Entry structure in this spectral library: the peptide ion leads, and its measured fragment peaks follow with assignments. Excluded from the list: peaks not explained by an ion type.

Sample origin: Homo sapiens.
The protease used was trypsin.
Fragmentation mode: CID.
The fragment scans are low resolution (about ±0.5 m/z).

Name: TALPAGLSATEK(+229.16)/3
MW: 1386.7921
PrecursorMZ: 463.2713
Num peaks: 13
173.2 6 b2
286.3 17 b3
376.3 18 y1
382.8 29 y5^2 or b9-18^2
457.5 100 precursor-18^3
505.3 13 y2
543.0 48 y9-18^2
552.0 26 y9^2
599.6 37 y10-18^2
606.5 19 y3
624.4 15 b7
625.4 6 b7 13C
683.5 85 a8
Certainty: 0.99

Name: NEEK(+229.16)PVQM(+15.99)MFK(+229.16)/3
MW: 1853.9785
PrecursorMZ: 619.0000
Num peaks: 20
376.3 27 y1
401.5 7 y4^2
463.8 16 b6^2
465.4 9 y5^2
523.5 33 y2
524.4 11 y2 13C
563.5 100 y7^2
601.4 74 b8^2
654.4 21 y3
655.5 10 y3 13C
666.9 28 b9^2
730.4 57 b4
731.4 31 b4 13C
740.3 13 b10^2
742.0 12 y8^2
801.4 27 y4
802.5 8 y4 13C
806.6 12 y9^2
926.6 13 b6
929.6 8 y5
Certainty: 0.98

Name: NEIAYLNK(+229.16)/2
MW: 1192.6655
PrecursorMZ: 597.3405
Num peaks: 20
244.1 11 b2
357.3 42 b3
376.4 26 y1
377.3 8 y1 13C
428.2 29 b4
490.4 100 y2
491.3 18 y2 13C
588.1 46 precursor-18^2
591.3 20 b5
603.4 44 y3
604.4 10 y3 13C
687.4 27 b6-17
704.4 59 b6
705.3 18 b6 13C
766.5 70 y4
767.4 20 y4 13C
818.5 19 b7
837.5 65 y5
838.5 27 y5 13C
950.6 17 y6
Certainty: 0.99